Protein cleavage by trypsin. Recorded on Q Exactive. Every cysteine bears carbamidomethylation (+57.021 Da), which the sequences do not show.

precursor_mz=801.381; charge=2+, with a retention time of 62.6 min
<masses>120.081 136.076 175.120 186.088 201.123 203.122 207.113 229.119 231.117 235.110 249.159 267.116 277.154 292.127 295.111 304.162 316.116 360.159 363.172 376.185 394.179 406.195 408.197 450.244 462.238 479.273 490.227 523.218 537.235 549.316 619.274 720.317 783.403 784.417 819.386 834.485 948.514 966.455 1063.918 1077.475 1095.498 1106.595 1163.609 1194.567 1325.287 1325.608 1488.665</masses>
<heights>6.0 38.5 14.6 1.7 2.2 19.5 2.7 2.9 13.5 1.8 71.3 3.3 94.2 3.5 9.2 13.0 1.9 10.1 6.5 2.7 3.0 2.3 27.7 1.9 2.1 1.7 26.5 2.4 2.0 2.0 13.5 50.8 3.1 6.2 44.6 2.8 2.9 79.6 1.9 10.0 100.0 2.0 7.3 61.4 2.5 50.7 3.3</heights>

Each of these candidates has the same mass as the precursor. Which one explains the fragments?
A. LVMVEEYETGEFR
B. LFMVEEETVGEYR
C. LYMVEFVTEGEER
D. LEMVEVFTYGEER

C = LYMVEFVTEGEER.

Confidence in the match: near certain, 99%
Annotation: 120.081 immonium F | 136.076 immonium Y | 175.120 y1 | 201.123 internal VT | 203.122 internal MV-28 | 229.119 internal VE | 231.117 internal MV | 249.159 a2 | 267.116 internal YM-28 | 277.154 b2 | 295.111 internal YM | 304.162 y2 | 316.116 internal EGE | 360.159 internal MVE | 376.185 internal VEF | 394.179 internal YMV | 408.197 b3 | 490.227 y4 | 619.274 y5 | 720.317 y6 | 819.386 y7 | 966.455 y8 | 1095.498 y9 | 1194.567 y10 | 1325.608 y11 | 1488.665 y12